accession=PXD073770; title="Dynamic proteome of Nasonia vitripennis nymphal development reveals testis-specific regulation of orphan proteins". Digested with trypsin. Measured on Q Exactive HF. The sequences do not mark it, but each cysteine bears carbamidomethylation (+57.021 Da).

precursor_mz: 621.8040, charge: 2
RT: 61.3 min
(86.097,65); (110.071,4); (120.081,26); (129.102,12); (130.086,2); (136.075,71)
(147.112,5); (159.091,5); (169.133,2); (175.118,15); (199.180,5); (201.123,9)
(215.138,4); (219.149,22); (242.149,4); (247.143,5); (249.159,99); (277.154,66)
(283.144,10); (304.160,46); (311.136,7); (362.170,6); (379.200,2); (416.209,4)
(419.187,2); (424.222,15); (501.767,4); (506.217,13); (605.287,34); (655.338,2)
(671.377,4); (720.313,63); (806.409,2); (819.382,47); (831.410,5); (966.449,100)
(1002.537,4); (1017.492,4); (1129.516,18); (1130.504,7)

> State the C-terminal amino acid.
Residue: arginine (R).

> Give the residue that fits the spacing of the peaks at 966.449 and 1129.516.
Gap of 163.067 observed, consistent with residue mass 163.063 for tyrosine (Y).

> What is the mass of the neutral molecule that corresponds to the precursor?
Using (m/z − 1.00728) × 2, the mass is 1241.593 Da.

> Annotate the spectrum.
175.118  y1+ +R
304.160  y2+ +E
419.187  y3+ +D
506.217  y4+ +S
605.287  y5+ +V
720.313  y6+ +D
819.382  y7+ +V
966.449  y8+ +F
1129.516  y9+ +Y
277.154  b2+ +IY
424.222  b3+ +F
806.409  b7-H2O+
249.159  a2+
219.149  internal FV-CO
247.143  internal FV
283.144  internal YF-CO
311.136  internal YF
362.170  internal FVD
86.097  imm(L/I)
120.081  imm(F)
136.075  imm(Y)

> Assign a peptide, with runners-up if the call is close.
* IYFVDVSDER (0.99)

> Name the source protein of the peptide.
Methanethiol oxidase (A0A7M7ISD1), residues 106 to 115 (not unique: other genes encoding it, 6).

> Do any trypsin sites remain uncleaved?
Count: 0.

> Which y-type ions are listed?
y1, y2, y3, y4, y5, y6, y7, y8 and y9.